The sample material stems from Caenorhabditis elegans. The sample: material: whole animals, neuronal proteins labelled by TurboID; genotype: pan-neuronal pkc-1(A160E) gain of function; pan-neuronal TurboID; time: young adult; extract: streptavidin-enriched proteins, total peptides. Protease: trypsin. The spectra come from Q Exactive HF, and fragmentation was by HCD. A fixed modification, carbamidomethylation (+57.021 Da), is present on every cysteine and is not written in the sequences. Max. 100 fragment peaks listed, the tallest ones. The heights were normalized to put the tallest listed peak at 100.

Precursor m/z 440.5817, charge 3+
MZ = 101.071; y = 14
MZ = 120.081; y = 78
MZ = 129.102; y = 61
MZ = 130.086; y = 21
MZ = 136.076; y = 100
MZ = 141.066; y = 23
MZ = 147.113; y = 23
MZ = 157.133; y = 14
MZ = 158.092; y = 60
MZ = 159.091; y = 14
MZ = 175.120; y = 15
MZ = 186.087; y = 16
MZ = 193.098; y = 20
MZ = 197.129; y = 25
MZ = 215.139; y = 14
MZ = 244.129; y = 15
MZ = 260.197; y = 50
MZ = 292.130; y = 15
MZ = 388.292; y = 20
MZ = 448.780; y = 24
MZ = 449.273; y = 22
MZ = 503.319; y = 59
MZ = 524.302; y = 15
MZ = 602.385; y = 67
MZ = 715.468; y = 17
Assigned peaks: y1 (147.113) | y2 (260.197) | y3 (388.292) | y4 (503.319) | y5 (602.385) | y6 (715.468) | b2 (186.087) | y1-H2O (129.102) | y1-NH3 (130.086) | y8-H2O^2 (448.780) | y8-NH3^2 (449.273) | a2 (158.092) | int. DK (244.129) | int. YQ (292.130) | immonium Q (101.071) | immonium Y (136.076)
Interpretation: NAGYQALVDKLK
ID confidence: very high, 99%
Mods: none
Elemental formula: C59H98N16O18
Calculated mass: 1318.7245 Da
Share of listed intensity explained: 73%
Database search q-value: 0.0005
Source protein: UBC core domain-containing protein (ubc-20, Q9TZ69)
Organism: Caenorhabditis elegans
Observed mass: 1318.723 Da
Order not shown by the fragments: N1-A2, G3-A6